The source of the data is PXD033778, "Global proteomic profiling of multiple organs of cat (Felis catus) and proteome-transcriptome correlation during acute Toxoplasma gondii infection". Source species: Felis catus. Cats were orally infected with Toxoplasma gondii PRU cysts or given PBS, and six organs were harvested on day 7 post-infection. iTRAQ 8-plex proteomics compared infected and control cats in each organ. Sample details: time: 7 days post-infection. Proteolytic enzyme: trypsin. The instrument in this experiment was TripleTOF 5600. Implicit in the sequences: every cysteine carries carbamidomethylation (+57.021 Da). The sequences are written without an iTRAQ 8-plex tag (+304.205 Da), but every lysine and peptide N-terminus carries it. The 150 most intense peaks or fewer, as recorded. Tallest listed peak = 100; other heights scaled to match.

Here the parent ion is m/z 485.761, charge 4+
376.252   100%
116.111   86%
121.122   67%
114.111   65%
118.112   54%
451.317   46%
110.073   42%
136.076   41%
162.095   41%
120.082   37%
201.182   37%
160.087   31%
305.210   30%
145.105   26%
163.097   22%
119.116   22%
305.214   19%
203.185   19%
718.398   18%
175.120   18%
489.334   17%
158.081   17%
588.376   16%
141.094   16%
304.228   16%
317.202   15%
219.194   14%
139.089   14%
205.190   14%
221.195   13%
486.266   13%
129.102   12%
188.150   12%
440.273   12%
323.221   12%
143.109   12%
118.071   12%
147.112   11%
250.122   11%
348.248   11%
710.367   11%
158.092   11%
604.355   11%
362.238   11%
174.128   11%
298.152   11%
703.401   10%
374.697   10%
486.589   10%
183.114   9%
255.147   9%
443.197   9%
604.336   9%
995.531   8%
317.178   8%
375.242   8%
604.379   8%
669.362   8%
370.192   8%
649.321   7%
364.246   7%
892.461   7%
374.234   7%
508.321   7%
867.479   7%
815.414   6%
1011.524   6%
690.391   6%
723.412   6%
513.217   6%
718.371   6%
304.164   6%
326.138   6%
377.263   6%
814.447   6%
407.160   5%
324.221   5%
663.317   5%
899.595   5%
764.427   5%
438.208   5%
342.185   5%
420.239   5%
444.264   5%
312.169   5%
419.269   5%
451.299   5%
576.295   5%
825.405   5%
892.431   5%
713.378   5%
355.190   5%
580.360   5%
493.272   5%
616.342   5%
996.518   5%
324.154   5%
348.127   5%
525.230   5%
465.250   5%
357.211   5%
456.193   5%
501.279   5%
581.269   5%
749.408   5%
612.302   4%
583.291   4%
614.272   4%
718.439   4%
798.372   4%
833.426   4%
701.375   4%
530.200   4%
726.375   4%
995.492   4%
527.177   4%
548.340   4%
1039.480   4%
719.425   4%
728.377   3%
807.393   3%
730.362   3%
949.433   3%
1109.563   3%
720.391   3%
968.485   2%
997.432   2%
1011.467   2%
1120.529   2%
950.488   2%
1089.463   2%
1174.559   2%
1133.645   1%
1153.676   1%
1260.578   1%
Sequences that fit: {"AIDNINYEDHK": "secure"}
Modified residues: only the fixed ones
Elemental formula: C71[13C]14H134N22[15N]2O27
Calculated mass: 1939.0261 Da
Cleavages seen: 8 of 10
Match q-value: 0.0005
From protein: Complement factor B (CFB, A0ABI7YSR0)
Position in protein: 338-348
Fragment annotation: 451.317 y1; 588.376 y2; 703.401 y3; 1109.563 y6; 376.252 b1; 489.334 b2; 604.355 b3; 718.398 b4; 815.414 y4-NH3; 701.375 b4-NH3; 110.073 H immonium; 136.076 Y immonium; 305.214 whole tag; 114.111 reporter ion; 116.111 reporter ion; 118.112 reporter ion; 119.116 reporter ion; 121.122 reporter ion